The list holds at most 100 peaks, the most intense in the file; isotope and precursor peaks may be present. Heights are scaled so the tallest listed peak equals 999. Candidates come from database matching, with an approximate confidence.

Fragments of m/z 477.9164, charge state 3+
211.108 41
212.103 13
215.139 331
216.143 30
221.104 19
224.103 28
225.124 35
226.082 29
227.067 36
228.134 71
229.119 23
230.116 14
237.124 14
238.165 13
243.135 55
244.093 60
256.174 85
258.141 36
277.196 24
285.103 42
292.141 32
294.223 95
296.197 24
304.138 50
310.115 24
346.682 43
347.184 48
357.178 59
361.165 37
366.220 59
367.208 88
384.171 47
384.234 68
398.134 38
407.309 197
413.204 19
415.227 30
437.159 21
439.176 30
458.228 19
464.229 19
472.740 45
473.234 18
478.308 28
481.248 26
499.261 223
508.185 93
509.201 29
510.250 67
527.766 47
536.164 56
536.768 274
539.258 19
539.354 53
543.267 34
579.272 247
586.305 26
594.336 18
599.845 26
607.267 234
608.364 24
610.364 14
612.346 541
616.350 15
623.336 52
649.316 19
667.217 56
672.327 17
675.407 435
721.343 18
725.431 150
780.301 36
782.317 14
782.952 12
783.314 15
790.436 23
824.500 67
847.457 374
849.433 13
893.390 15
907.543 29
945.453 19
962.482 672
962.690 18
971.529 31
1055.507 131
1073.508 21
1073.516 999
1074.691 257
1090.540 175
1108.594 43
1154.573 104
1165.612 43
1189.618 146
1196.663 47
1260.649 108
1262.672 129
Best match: EIVQDGDHMIIR(+6)
Match confidence: 0.99
Not ruled out: nothing close
Modified residues: a heavy SILAC label on R12
Formula: C54[13C]6H100N18O20S
Monoisotopic mass: 1430.7283 Da
Precursor error: -0.7 ppm
Cleavages seen: 8 of 11
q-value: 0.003
From protein: Retinol-binding protein 1 (RBP1, P09455)
Order not fixed by the main ion series: E1-I2, H8-M9, I11-R12
Identified fragments:
y9-NH3 1073.516
y8 962.482
y5 675.407
y7 847.457
a2 215.139
y9-H2O++ 536.768
y3 407.309
y9 1090.540
y10 1189.618
y2 294.223
internal-VQ 228.134
internal-QD 244.093
b2 243.135
y8-H2O++ 472.740
b2-H2O 225.124
y7-H2O++ 415.227
a2 M+1 216.143
y10-H2O++ 586.305
internal-GDH 310.115
y2-NH3 277.196
y6 790.436
y8-NH3 945.453
y8-NH3++ 473.234

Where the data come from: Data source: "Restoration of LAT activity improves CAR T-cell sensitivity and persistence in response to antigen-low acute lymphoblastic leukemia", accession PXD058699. Origin (species): Homo sapiens. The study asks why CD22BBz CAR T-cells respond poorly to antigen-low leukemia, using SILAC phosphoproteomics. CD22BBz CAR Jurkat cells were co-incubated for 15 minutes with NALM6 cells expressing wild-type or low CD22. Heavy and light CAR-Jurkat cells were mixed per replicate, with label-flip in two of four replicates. Enzyme: trypsin. The instrument in this experiment was Q Exactive HF-X. Where isotope peaks gave a fragment's charge, it was converted to its singly charged m/z.